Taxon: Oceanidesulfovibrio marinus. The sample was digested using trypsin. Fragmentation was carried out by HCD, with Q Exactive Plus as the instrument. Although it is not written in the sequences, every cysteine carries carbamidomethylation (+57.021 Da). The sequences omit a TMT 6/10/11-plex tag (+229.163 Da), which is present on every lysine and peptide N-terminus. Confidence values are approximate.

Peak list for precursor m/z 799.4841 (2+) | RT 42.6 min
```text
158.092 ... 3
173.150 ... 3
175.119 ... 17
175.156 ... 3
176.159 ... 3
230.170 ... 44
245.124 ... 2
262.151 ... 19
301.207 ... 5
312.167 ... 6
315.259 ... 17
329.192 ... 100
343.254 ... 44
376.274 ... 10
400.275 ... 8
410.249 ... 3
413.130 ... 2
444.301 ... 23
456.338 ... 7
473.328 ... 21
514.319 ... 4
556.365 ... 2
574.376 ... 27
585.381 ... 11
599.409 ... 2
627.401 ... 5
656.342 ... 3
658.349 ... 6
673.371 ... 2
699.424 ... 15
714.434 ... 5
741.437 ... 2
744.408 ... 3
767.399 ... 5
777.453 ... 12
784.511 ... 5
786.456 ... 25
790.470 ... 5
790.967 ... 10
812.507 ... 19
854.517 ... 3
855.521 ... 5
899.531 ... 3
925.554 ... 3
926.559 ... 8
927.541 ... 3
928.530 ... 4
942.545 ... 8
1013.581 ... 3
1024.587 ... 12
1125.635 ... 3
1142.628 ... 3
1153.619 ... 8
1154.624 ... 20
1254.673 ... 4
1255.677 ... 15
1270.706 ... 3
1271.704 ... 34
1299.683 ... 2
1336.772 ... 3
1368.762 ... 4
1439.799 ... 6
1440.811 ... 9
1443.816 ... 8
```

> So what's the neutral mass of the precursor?
1596.954 Da, obtained as 2 × (m/z − 1.00728).

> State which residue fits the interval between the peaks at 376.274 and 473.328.
The gap is 97.054, which matches proline (P), residue mass 97.053.

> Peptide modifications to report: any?
No modifications to list.

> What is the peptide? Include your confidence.
LLENLPDTPK - near certain, 99%

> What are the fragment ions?
376.274	y1
473.328	y2
574.376	y3
786.456	y5
899.531	y6
1013.581	y7
1142.628	y8
343.254	b1
456.338	b2
585.381	b3
699.424	b4
812.507	b5
1024.587	b7
1125.635	b8
556.365	y3-H2O
315.259	a1
784.511	a5
790.470	parent-H2O²⁺
790.967	parent-NH3²⁺
230.170	intact tag

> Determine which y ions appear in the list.
y1, y2, y3, y5, y6, y7 and y8.